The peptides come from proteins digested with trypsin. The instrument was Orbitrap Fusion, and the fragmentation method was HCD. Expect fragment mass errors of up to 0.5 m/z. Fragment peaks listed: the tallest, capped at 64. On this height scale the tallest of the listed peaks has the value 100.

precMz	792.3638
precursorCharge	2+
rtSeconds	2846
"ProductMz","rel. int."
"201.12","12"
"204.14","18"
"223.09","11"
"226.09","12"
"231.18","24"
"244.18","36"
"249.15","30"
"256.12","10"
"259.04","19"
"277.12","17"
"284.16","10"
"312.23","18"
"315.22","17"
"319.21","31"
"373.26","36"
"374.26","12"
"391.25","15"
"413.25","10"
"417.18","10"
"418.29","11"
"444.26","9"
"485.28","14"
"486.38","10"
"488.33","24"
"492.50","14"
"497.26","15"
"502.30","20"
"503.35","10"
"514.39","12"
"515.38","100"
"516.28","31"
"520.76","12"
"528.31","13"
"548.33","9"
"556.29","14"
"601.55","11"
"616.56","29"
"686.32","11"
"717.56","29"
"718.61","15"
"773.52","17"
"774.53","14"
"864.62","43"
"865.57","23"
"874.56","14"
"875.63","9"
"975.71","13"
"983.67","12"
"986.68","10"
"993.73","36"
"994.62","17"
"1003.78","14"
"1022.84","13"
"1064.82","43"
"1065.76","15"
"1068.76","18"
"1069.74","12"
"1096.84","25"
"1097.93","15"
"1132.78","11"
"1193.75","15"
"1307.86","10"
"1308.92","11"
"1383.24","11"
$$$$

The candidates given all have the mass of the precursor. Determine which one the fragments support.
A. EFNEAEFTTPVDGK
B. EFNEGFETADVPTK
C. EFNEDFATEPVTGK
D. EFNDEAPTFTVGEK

A; EFNEAEFTTPVDGK. In terms of matched b and y ions, the counts are 15 for A, 6 for B, 6 for C and 5 for D.

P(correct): 0.99
Annotation:
ion	m/z
y2	204.14
a2	249.15
b2	277.12
y3	319.21
b3-H2O	373.26
b3	391.25
y4	418.29
a4	492.50
b4-H2O	502.30
y5	515.38
y5 M+1	516.28
y6	616.56
y7	717.56
y7 M+1	718.61
y8	864.62
y8 M+1	865.57
y9-H2O	975.71
y9	993.73
y9 M+1	994.62
y10	1064.82
y10 M+1	1065.76
y11	1193.75
y12	1307.86